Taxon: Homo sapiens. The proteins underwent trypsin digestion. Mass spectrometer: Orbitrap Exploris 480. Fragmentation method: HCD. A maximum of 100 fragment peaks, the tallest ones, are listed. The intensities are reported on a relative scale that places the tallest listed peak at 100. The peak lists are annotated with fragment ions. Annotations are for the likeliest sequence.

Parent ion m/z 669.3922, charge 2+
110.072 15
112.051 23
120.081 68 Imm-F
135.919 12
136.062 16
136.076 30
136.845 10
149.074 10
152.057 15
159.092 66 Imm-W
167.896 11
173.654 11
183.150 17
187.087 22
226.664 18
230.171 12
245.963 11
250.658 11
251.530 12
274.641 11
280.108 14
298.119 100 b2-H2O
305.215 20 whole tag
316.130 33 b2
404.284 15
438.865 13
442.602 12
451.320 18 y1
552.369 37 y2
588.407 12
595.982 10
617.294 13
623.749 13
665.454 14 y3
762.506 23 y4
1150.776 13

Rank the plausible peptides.
(+42.01)-SWLFPLTK(+304.21)
Estimated probability: 0.99

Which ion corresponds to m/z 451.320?
m/z 451.320 is due to y1, that is, the last residue (K), charge 1+.

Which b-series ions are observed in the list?
b2.

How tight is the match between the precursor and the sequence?
theoretical_mz=669.3931; error=-1.3 ppm.